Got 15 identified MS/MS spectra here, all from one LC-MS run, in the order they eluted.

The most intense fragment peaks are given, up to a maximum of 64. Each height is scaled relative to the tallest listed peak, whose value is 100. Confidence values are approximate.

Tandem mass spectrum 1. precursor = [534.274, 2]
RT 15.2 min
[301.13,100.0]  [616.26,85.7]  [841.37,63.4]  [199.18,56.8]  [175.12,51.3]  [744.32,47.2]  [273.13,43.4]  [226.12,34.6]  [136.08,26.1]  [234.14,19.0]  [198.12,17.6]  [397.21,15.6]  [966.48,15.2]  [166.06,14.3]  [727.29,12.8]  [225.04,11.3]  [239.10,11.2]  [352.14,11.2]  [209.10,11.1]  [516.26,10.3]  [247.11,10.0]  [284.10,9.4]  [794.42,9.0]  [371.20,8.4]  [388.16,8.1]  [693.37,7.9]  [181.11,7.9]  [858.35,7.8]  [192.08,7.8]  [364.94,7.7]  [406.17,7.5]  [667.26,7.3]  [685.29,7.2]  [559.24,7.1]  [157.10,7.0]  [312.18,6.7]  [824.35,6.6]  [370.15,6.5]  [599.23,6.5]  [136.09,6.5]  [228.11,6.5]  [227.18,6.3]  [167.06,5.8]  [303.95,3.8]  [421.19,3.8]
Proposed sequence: IIPQGSC(cam)HR (99%)
Bonds covered: 6 of 8
Source protein: Cartilage intermediate layer protein (CILP, F7C2J3)
Peak identities: y1 = 175.12 | y2 = 312.18 | y4 = 559.24 | y5 = 616.26 | y6 = 744.32 | y7 = 841.37 | y7 2+ = 421.19 | b2 = 227.18 | y5-NH3 = 599.23 | y6-NH3 = 727.29 | y7-NH3 = 824.35 | a2 = 199.18 | internal PQ-CO = 198.12 | internal PQ = 226.12 | internal PQGSC(cam)H = 667.26

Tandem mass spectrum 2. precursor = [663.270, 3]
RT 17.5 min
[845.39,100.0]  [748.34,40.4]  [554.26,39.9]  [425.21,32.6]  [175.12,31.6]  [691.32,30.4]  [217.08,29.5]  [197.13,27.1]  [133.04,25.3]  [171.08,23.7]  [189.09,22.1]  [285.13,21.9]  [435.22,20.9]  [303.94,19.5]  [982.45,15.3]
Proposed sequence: TDGC(cam)QHFC(cam)HPGHESYR (99%)
Bonds covered: 8 of 15
Source protein: Vitamin K-dependent protein Z (PROZ, F6SR87)
Peak identities: y1 = 175.12 | y3 = 425.21 | y4 = 554.26 | y5 = 691.32 | y6 = 748.34 | y7 = 845.39 | y8 = 982.45 | b2 = 217.08 | a2 = 189.09 | internal HF = 285.13 | imm C(cam) = 133.04

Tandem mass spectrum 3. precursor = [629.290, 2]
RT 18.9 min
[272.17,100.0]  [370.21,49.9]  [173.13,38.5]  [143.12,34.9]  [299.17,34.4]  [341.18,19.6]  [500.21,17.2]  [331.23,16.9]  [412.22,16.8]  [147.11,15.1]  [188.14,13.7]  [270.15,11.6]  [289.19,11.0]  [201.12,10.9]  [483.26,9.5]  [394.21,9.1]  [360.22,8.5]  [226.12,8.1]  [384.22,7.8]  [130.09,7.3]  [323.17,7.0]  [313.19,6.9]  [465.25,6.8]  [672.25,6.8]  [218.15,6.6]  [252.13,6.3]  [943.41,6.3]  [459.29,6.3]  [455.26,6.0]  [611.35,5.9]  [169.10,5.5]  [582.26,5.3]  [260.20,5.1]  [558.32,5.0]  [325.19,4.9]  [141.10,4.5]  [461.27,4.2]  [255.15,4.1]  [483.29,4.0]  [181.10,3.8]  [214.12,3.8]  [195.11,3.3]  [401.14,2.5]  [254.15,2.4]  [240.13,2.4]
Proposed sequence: TVNPQDDTDPR (90%)
Bonds covered: 4 of 10
Source protein: ADAM metallopeptidase with thrombospondin type 1 motif 13 (ADAMTS13, A0A9L0SAN3)
Peak identities: y2 = 272.17 | y8 = 943.41 | b2 = 201.12 | b4 = 412.22 | y2-NH3 = 255.15 | b4-H2O = 394.21 | a2 = 173.13 | a4 = 384.22 | internal PQDDTD = 672.25

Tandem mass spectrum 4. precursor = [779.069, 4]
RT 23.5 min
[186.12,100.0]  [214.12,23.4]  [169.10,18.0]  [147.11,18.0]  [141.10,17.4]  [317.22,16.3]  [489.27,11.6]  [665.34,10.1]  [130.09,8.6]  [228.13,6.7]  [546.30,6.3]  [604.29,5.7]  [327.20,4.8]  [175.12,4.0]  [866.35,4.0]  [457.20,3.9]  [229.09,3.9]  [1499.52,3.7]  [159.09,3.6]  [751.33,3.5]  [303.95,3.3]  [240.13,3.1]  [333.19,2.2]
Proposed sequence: NVLNNDQKDTDGDGKGDAC(cam)DDDM(ox)DGDGIK (90%)
Bonds covered: 9 of 28
Source protein: Thrombospondin-4 (THBS4, F7E0P3)
Peak identities: y1 = 147.11 | y3 = 317.22 | y5 = 489.27 | y6 = 604.29 | y7 = 751.33 | y8 = 866.35 | y14 = 1499.52 | b2 = 214.12 | b3 = 327.20 | y1-NH3 = 130.09 | a2 = 186.12 | internal LN = 228.13 | internal NN = 229.09 | internal LNND = 457.20

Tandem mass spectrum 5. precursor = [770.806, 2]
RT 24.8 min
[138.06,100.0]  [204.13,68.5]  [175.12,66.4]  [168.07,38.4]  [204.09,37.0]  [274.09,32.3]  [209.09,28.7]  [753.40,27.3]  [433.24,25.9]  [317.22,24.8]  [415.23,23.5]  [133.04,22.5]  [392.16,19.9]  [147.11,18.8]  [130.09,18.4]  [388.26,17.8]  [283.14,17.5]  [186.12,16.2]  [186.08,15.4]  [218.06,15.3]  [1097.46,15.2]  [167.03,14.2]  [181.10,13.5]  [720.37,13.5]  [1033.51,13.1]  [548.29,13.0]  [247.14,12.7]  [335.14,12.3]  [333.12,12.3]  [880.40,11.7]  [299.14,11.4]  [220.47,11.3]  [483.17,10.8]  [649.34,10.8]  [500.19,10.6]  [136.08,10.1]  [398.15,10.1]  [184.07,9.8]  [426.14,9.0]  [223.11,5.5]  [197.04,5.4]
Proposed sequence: EPGC(cam)GC(cam)C(cam)ATC(cam)ALGK (99%)
Bonds covered: 9 of 13
Peak identities: y1 = 147.11 | y2 = 204.13 | y3 = 317.22 | y4 = 388.26 | y5 = 548.29 | y6 = 649.34 | y7 = 720.37 | y8 = 880.40 | y10 = 1097.46 | y1-NH3 = 130.09 | y2-H2O = 186.12 | b2-H2O = 209.09 | b4-H2O = 426.14 | b5-H2O = 483.17 | internal C(cam)AT = 333.12 | imm C(cam) = 133.04

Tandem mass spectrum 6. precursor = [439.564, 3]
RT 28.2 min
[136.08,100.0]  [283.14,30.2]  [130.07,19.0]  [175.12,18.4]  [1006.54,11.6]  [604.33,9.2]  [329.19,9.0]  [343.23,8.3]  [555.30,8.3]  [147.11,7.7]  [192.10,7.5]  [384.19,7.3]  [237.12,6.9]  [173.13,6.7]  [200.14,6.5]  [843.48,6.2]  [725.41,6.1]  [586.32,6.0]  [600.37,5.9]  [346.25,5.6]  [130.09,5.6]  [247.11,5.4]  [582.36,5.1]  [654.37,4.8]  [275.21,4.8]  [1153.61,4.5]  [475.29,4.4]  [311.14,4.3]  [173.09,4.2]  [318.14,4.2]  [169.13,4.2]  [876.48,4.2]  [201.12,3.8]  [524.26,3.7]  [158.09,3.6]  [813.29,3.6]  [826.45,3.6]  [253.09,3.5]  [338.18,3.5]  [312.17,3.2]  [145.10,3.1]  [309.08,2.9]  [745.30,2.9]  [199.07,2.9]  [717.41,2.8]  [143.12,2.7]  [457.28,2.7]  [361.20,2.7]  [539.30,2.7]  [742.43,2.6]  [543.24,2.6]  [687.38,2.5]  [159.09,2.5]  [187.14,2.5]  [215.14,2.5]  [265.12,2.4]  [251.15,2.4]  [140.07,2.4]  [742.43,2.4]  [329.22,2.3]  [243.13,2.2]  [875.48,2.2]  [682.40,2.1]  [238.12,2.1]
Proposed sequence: YFYTAVSRPGR (99%)
Bonds covered: 6 of 10
Peak identities: y1 = 175.12 | y3 = 329.19 | y7 = 742.43 | y8 = 843.48 | y9 = 1006.54 | y10 = 1153.61 | b2 = 311.14 | y1-NH3 = 158.09 | y3-NH3 = 312.17 | y5-NH3 = 555.30 | y6-NH3 = 654.37 | y7-NH3 = 725.41 | y8-NH3 = 826.45 | a2 = 283.14 | internal TA-CO = 145.10 | internal TA = 173.09 | internal YT-CO = 237.12 | internal YT-H2O = 247.11 | internal YT = 265.12 | imm Y = 136.08
Apparently also in the isolation window: KSLLGTLEEAKK [z=3] - y1 = 147.11 | y2 = 275.21 | b3 = 329.22 | y3 = 346.25 | y4 = 475.29 | b6 = 600.37 | y5 = 604.33 | y6 = 717.41 | y8 = 875.48

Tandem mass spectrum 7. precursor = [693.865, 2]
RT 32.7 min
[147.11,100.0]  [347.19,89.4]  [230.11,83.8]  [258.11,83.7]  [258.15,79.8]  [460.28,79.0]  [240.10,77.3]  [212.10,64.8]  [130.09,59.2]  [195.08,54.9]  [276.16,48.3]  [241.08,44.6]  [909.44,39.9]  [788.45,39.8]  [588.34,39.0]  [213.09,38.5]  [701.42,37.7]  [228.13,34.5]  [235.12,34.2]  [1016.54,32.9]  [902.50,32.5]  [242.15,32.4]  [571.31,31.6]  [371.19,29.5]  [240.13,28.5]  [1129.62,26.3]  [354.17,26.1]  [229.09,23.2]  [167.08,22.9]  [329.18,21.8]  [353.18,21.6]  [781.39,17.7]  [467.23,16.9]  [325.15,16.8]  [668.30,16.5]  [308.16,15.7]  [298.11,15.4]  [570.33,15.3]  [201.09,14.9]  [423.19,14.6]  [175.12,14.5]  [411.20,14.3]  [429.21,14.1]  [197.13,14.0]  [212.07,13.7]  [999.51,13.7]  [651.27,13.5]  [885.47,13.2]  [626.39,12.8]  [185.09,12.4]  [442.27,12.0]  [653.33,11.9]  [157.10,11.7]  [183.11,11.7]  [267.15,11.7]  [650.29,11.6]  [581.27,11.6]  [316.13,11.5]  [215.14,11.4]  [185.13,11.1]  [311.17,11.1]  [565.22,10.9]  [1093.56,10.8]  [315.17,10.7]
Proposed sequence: QELNNSLQLAEK (99%)
Bonds covered: 10 of 11
Source protein: Clusterin (CLU, Q29482)
Peak identities: y1 = 147.11 | y2 = 276.16 | y3 = 347.19 | y4 = 460.28 | y5 = 588.34 | y6 = 701.42 | y7 = 788.45 | y8 = 902.50 | y9 = 1016.54 | y10 = 1129.62 | b2 = 258.11 | b3 = 371.19 | y1-NH3 = 130.09 | y2-H2O = 258.15 | y3-H2O = 329.18 | y4-H2O = 442.27 | y5-H2O = 570.33 | y5-NH3 = 571.31 | y8-NH3 = 885.47 | y9-NH3 = 999.51 | b2-H2O = 240.10 | b2-NH3 = 241.08 | b3-H2O = 353.18 | b3-NH3 = 354.17 | b4-H2O = 467.23 | b5-H2O = 581.27 | b6-H2O = 668.30 | b7-H2O = 781.39 | b8-H2O = 909.44 | b10-H2O = 1093.56 | a2 = 230.11 | internal LA = 185.13 | internal AE = 201.09 | internal LN = 228.13 | internal NN = 229.09 | internal LQ = 242.15 | internal NNS-H2O = 298.11 | internal NSL = 315.17 | internal NNS = 316.13 | internal LNNS = 429.21

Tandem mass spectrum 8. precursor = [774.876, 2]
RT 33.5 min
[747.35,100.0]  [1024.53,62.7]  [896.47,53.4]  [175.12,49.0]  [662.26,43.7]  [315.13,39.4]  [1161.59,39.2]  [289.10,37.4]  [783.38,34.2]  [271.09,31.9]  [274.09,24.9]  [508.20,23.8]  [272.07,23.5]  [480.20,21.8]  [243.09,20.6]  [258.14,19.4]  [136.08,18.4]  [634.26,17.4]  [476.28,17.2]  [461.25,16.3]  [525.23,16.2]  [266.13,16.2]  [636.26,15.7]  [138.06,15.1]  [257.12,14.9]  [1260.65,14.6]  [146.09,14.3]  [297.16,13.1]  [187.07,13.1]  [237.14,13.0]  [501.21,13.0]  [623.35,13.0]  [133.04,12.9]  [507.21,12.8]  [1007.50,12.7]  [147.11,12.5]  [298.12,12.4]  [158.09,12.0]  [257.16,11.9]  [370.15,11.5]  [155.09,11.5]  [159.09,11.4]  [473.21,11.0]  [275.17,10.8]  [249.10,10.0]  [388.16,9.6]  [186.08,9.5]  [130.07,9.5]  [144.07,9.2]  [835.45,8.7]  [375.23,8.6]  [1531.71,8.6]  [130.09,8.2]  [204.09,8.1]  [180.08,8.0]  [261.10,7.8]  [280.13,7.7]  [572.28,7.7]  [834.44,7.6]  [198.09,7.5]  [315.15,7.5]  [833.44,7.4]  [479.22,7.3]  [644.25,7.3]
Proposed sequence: QC(cam)VHQLC(cam)FTSLR (99%)
Bonds covered: 9 of 11
Source protein: Microfibril associated protein 5 (MFAP5, A0A3Q2HBM1)
Peak identities: y1 = 175.12 | y3 = 375.23 | y4 = 476.28 | y5 = 623.35 | y6 = 783.38 | y7 = 896.47 | y8 = 1024.53 | y9 = 1161.59 | y10 = 1260.65 | b2 = 289.10 | b3 = 388.16 | b4 = 525.23 | y1-NH3 = 158.09 | y8-NH3 = 1007.50 | y9-H2O 2+ = 572.28 | b2-H2O = 271.09 | b2-NH3 = 272.07 | b3-H2O = 370.15 | b4-H2O = 507.21 | b4-NH3 = 508.20 | b5-NH3 = 636.26 | a2 = 261.10 | internal VH = 237.14 | internal HQ = 266.13 | imm C(cam) = 133.04

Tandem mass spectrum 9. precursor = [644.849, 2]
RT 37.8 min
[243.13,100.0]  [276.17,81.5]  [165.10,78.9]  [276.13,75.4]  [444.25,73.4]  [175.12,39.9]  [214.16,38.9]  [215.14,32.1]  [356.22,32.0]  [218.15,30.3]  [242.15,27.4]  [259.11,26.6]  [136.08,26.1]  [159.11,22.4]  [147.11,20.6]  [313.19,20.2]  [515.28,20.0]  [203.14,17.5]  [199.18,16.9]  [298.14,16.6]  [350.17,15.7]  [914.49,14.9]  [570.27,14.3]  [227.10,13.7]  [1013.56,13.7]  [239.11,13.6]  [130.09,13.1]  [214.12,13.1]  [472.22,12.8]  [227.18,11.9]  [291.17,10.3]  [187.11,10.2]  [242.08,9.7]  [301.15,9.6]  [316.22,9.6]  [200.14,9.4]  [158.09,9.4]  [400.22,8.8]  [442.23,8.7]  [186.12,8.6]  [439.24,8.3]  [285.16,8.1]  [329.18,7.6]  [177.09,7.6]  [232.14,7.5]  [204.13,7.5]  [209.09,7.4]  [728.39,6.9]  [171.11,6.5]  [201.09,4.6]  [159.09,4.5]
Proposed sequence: FQVSVNVAPEAK (99%)
Bonds covered: 7 of 11
Source protein: Inter-alpha-trypsin inhibitor heavy chain 4 (ITIH4, A0A3Q2H3F6)
Peak identities: y1 = 147.11 | y2 = 218.15 | y4 = 444.25 | y5 = 515.28 | y7 = 728.39 | y9 = 914.49 | y10 = 1013.56 | b2 = 276.13 | y1-NH3 = 130.09 | y2-H2O = 200.14 | y3-H2O = 329.18 | b2-NH3 = 259.11 | internal NVA = 285.16 | internal APE = 298.14 | internal SVN = 301.15 | internal VNV = 313.19 | internal VSVN = 400.22

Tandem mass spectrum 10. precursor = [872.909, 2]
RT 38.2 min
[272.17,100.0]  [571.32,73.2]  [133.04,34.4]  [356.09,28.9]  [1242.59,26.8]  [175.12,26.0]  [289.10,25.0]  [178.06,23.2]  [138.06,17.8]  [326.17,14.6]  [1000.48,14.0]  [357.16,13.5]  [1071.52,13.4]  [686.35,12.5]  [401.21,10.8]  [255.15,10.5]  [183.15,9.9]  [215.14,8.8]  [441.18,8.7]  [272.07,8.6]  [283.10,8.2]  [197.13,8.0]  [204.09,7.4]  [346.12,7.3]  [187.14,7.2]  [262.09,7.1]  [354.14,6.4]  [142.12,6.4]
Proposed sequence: LTC(cam)QGNAQWDGLEPR (99%)
Bonds covered: 9 of 14
Source protein: Sushi, von Willebrand factor type A, EGF and pentraxin domain-containing protein 1 (SVEP1, F6Z058)
Peak identities: y1 = 175.12 | y2 = 272.17 | y3 = 401.21 | y5 = 571.32 | y6 = 686.35 | y8 = 1000.48 | y9 = 1071.52 | y11 = 1242.59 | b2 = 215.14 | y2-NH3 = 255.15 | b2-H2O = 197.13 | b3-H2O = 357.16 | a2 = 187.14 | internal TC(cam) = 262.09 | internal C(cam)Q = 289.10 | internal C(cam)QG = 346.12 | imm C(cam) = 133.04

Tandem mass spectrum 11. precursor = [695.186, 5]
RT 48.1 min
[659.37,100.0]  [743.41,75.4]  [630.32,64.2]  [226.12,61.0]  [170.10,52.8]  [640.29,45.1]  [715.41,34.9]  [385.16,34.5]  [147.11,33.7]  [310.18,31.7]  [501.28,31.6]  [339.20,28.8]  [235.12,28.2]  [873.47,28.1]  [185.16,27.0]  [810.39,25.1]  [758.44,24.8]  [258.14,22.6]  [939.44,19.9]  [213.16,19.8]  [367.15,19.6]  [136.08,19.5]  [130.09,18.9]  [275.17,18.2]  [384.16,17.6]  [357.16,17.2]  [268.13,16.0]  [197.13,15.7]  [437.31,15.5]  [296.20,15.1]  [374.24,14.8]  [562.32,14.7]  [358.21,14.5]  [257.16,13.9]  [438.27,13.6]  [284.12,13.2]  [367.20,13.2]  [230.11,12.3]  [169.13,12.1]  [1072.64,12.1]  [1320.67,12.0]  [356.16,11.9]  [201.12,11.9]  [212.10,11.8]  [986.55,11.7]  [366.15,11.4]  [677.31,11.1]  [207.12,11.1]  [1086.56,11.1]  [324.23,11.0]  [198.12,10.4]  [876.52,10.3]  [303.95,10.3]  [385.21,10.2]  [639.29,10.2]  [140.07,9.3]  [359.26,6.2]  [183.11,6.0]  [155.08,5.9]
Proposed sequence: RKTDELPQLVTLPHPNLHGPEILDVPSTVQK (90%)
Bonds covered: 11 of 30
Source protein: Fibronectin (FN1, Q28377)
Peak identities: y1 = 147.11 | y2 = 275.17 | y3 = 374.24 | y5 = 562.32 | y6 = 659.37 | y7 = 758.44 | y8 = 873.47 | y9 = 986.55 | b4 = 501.28 | b5 = 630.32 | b6 = 743.41 | y1-NH3 = 130.09 | y2-H2O = 257.16 | y2-NH3 = 258.14 | a6 = 715.41 | internal GPE = 284.12 | internal LPQ = 339.20 | internal VPST = 385.21 | internal PQLV = 438.27

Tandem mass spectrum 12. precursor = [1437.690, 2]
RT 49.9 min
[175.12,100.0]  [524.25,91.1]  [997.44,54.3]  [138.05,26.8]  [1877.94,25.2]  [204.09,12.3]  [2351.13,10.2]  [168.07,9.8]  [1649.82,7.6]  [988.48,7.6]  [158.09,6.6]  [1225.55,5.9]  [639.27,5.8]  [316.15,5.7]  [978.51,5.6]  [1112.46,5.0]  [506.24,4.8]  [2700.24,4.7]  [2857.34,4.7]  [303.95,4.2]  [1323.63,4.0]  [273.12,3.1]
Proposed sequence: IDSLLENDRQQTHVLDVMQDSFDR (90%)
Bonds covered: 8 of 23
Source protein: Clusterin (CLU, Q29482)
Peak identities: y1 = 175.12 | y4 = 524.25 | y5 = 639.27 | y8 = 997.44 | y9 = 1112.46 | y10 = 1225.55 | y22 2+ = 1323.63 | b3 = 316.15 | b14 = 1649.82 | b16 = 1877.94 | b20 = 2351.13 | b23 = 2700.24 | y1-NH3 = 158.09 | y2-NH3 = 273.12 | y4-H2O = 506.24

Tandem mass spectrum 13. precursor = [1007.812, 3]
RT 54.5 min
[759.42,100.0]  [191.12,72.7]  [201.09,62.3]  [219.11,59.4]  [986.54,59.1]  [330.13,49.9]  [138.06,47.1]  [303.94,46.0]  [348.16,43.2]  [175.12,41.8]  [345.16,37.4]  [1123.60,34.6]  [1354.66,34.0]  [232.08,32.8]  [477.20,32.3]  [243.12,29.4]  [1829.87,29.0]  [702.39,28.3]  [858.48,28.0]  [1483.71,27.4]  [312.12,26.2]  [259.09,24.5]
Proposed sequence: FAEEAC(cam)ALLTSPTFEAC(cam)HGAVGPGPYLR (90%)
Bonds covered: 11 of 27
Source protein: von Willebrand factor (VWF, A0A9L0R734)
Peak identities: y1 = 175.12 | y6 = 702.39 | y7 = 759.42 | y8 = 858.48 | y10 = 986.54 | y11 = 1123.60 | y13 = 1354.66 | y14 = 1483.71 | b2 = 219.11 | b3 = 348.16 | b4 = 477.20 | a2 = 191.12 | internal AE = 201.09 | internal AC(cam) = 232.08 | internal EE = 259.09 | internal AEE-H2O = 312.12 | internal AEE = 330.13 | internal C(cam)AL = 345.16

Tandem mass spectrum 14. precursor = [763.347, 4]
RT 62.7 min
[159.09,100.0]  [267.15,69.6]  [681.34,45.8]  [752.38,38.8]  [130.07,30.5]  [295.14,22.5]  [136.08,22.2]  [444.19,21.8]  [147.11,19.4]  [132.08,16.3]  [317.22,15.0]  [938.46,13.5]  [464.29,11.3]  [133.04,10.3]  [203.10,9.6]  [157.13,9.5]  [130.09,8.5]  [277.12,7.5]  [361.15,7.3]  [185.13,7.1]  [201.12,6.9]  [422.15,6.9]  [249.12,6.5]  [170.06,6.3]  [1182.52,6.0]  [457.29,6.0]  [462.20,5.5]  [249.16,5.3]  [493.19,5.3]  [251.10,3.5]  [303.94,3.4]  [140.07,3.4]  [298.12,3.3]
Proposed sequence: FFETC(cam)DLDHDKYIALDEWAGC(cam)FGIK (90%)
Bonds covered: 8 of 24
Source protein: SPARC (SPARC, F7APH4)
Peak identities: y1 = 147.11 | y3 = 317.22 | y4 = 464.29 | y6 = 681.34 | y7 = 752.38 | y8 = 938.46 | y10 = 1182.52 | b2 = 295.14 | y1-NH3 = 130.09 | a2 = 267.15 | internal IA-CO = 157.13 | internal IA = 185.13 | internal FE-CO = 249.12 | internal FE = 277.12 | internal GC(cam)FG = 422.15 | imm C(cam) = 133.04 | imm Y = 136.08 | imm W = 159.09

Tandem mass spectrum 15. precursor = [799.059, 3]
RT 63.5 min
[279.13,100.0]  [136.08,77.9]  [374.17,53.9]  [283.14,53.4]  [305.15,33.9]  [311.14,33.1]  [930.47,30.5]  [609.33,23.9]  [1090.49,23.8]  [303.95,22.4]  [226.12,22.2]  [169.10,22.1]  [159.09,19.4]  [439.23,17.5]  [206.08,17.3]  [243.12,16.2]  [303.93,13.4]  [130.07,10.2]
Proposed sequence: FYVAGLVSWGPQC(cam)GTYGIYTR (90%)
Bonds covered: 5 of 20
Source protein: Complement C1s subcomponent (C1S, A0A9L0SXE9)
Peak identities: y3 = 439.23 | y5 = 609.33 | y8 = 930.47 | y9 = 1090.49 | b2 = 311.14 | a2 = 283.14 | internal PQ = 226.12 | imm Y = 136.08 | imm W = 159.09

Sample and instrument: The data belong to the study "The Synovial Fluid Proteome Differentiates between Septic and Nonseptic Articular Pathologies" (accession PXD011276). Taxonomy: Equus caballus. Conditions of this sample: material: synovial fluid; health: osteochondrosis; extract: ProteoMiner low-abundance protein enrichment, on-bead tryptic digest. Digestion: trypsin. The measurements were made on Q Exactive.